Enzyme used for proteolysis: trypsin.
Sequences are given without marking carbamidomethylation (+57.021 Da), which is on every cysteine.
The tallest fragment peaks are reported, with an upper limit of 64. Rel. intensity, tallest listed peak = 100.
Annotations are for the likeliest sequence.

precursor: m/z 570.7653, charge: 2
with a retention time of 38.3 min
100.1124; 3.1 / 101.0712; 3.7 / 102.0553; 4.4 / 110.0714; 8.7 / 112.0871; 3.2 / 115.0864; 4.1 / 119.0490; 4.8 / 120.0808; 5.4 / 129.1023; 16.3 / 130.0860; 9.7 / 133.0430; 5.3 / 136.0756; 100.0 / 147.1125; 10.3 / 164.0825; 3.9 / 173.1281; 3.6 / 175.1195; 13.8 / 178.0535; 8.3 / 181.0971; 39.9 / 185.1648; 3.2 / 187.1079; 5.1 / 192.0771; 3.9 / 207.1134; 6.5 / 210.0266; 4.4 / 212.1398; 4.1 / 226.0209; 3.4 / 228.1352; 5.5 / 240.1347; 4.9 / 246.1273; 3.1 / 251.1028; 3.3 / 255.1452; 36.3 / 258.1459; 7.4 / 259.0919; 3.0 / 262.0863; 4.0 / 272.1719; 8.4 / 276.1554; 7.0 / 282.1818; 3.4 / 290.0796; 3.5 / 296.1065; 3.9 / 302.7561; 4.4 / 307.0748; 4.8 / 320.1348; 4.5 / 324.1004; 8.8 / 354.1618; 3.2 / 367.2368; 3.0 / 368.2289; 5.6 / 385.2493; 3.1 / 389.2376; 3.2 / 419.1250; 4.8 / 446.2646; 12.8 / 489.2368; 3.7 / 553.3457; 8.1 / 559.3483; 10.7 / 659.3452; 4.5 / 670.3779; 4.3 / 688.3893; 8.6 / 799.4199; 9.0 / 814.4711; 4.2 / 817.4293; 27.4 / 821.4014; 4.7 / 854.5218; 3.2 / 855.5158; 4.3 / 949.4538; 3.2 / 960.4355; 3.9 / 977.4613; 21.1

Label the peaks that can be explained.
* 102.0553 = imm(E)
* 129.1023 = y1-H2O
* 130.0860 = y1-NH3
* 133.0430 = imm(C(cam))
* 136.0756 = imm(Y)
* 147.1125 = y1
* 258.1459 = y2-H2O
* 259.0919 = internal EE
* 262.0863 = internal CE-CO
* 276.1554 = y2
* 290.0796 = internal CE
* 296.1065 = a2
* 324.1004 = b2
* 389.2376 = y3
* 419.1250 = internal CEE
* 446.2646 = y4
* 489.2368 = y8^2
* 559.3483 = y5
* 670.3779 = y6-H2O
* 688.3893 = y6
* 799.4199 = y7-H2O
* 817.4293 = y7
* 960.4355 = y8-NH3
* 977.4613 = y8

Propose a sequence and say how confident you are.
YCEELGLEK (99%)

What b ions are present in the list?
b2.

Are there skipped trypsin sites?
No missed sites.